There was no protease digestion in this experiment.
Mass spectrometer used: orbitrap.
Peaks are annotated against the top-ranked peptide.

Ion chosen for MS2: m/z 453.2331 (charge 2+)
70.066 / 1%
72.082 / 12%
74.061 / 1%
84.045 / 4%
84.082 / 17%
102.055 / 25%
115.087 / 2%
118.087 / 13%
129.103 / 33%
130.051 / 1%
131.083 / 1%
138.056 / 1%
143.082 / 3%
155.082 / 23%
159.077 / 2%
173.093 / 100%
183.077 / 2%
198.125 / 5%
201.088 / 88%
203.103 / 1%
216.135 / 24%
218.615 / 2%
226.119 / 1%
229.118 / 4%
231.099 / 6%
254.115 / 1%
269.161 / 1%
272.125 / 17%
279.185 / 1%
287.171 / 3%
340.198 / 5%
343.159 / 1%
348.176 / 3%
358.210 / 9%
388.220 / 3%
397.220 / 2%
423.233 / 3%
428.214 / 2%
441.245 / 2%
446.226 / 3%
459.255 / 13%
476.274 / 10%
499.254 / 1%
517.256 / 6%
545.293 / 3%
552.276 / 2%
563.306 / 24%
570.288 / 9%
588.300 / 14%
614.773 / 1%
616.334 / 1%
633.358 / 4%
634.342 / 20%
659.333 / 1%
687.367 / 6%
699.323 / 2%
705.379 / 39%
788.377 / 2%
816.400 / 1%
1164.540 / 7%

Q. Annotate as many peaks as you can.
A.
118.087: y1
348.176: y3
476.274: y4
563.306: y5
634.342: y6
705.379: y7
201.088: b2
272.125: b3
343.159: b4
659.333: b7
788.377: b8
229.118: y2-H2O
545.293: y5-H2O
616.334: y6-H2O
687.367: y7-H2O
183.077: b2-H2O
254.115: b3-H2O
173.093: a2
115.087: int. AA-CO
131.083: int. AS-CO
143.082: int. AA
159.077: int. AS
198.125: int. SK-H2O
203.103: int. TE-CO
216.135: int. SK
231.099: int. TE
269.161: int. ASK-H2O
287.171: int. ASK
358.210: int. AASK
388.220: int. ASKT
446.226: int. SKTE
72.082: imm. V
74.061: imm. T
84.045: imm. E-H2O
84.082: imm. K-NH3
102.055: imm. E

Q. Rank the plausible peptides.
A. AEAASKTEV [99%]